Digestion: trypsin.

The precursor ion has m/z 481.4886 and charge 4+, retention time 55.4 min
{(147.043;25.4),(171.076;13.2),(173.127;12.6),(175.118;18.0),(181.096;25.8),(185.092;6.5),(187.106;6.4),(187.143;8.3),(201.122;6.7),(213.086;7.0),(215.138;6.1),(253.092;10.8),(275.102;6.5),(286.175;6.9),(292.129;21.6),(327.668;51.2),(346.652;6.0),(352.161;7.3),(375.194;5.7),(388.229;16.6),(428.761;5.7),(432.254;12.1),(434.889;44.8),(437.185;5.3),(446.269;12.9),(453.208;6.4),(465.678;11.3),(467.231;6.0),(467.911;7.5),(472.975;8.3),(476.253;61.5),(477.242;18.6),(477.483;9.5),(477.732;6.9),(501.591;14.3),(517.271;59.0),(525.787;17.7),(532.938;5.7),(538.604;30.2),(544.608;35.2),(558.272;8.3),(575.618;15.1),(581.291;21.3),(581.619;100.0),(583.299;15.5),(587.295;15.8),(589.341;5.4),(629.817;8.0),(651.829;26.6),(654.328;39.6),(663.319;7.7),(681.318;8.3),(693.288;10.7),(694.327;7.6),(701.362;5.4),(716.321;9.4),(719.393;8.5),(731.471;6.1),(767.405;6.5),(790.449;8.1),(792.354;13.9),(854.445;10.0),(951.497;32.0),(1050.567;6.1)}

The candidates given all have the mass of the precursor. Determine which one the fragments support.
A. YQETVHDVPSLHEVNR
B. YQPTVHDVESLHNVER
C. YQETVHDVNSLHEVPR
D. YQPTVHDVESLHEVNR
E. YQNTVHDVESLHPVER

A (YQETVHDVPSLHEVNR). Per candidate, the matched b and y ions number 20 for A, 9 for B, 15 for C, 10 for D and 4 for E.

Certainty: 99%
Annotation:
173.13 internal TV-CO
175.12 y1
185.09 internal PS
201.12 internal TV
253.09 internal HD
275.10 b2-NH3
292.13 b2
327.67 y5^2
352.16 internal VHD
388.23 y3
434.89 y11^3
437.19 b7^2
453.21 internal TVHD
467.91 y12^3
476.25 y8^2
501.59 y13^3
517.27 y4
525.79 y9^2
544.61 y14^3
583.30 y10^2
587.30 y15^3
651.83 y11^2
654.33 y5
701.36 y12^2
854.45 y7
951.50 y8
1050.57 y9